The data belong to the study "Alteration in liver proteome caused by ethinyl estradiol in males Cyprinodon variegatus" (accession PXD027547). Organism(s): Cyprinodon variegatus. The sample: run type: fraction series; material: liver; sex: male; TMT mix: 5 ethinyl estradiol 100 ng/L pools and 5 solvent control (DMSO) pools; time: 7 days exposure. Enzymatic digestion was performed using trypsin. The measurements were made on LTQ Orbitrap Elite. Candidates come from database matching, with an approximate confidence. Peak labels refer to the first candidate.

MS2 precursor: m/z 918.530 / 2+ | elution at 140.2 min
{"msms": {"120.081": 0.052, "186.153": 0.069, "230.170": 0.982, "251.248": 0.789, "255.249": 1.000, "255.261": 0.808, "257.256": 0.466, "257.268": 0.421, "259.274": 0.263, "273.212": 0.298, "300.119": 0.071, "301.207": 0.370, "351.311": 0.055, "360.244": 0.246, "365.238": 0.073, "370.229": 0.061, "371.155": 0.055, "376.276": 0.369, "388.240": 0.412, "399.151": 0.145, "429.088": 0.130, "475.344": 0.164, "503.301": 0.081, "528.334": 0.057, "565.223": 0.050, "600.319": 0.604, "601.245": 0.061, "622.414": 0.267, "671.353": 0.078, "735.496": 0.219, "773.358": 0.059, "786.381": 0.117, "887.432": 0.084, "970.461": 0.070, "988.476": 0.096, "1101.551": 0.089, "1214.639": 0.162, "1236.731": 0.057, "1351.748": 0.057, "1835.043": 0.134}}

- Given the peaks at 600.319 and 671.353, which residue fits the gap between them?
  It works out to 71.034, which fits alanine (A) (residue mass 71.037).

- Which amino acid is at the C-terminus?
  Lysine [K].

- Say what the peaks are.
  y1 +K[+229.1629] at 376.276, y2 +V at 475.344, y3 +F at 622.414, y4 +L at 735.496, y9 at 1236.731, y10 +N[+0.9840] at 1351.748, b1 +[+229.1629]-A at 301.207, b2 +S at 388.240, b4 +PN[+0.9840] at 600.319, b5 +A at 671.353, b6 +D at 786.381, b7 +T at 887.432, b8 +T at 988.476, b9 +I at 1101.551, b10 +L at 1214.639, b2-H2O at 370.229, b8-H2O at 970.461, a1 at 273.212, a2 at 360.244, internal SPN[+0.9840] at 300.119, internal SPN[+0.9840]A at 371.155, internal PN[+0.9840]AD at 399.151, internal PN[+0.9840]ADTT at 601.245, imm. F at 120.081, tag ion at 230.170

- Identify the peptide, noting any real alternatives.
  [+229.1629]-ASPN[+0.9840]ADTTILFVK[+229.1629]
Probability correct: 98%